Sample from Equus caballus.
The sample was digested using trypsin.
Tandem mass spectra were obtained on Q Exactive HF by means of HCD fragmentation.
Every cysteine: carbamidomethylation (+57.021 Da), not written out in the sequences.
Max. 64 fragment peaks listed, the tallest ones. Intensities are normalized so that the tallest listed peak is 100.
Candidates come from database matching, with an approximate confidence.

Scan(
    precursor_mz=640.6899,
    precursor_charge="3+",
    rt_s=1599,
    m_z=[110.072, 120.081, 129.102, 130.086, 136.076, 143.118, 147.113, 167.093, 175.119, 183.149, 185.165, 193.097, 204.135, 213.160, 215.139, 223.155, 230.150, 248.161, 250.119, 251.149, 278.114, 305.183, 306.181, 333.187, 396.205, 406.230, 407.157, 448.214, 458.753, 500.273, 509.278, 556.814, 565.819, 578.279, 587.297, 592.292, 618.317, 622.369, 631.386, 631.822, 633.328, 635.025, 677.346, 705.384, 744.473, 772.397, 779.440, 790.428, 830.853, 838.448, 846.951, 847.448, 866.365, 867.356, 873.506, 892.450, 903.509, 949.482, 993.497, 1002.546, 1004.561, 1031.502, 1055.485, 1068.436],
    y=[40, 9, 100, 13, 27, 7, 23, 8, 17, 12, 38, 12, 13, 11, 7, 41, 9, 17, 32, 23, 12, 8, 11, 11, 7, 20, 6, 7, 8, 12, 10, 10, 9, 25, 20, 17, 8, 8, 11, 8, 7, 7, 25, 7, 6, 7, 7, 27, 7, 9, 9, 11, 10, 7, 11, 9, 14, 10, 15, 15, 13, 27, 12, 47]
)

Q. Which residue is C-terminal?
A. Lysine, i.e. K.

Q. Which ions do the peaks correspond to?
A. 110.072 -> imm. H, 129.102 -> y1-H2O, 130.086 -> y1-NH3, 147.113 -> y1, 230.150 -> y2-H2O, 248.161 -> y2, 406.230 -> y4, 458.753 -> b8++, 500.273 -> b9-H2O++, 509.278 -> b9++, 556.814 -> b10-H2O++, 565.819 -> b10++, 578.279 -> y6, 622.369 -> b11++, 677.346 -> y7, 779.440 -> b7, 790.428 -> y8, 846.951 -> y16++, 847.448 -> y16++ isotope, 903.509 -> y9, 1004.561 -> y10

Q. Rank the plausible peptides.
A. KVLEHTAHTLLVGDSATK (99%)

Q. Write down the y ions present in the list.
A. y1, y2, y4, y6, y7, y8, y9, y10 and y16.

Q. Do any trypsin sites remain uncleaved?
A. Number missed: 1, directly after K1.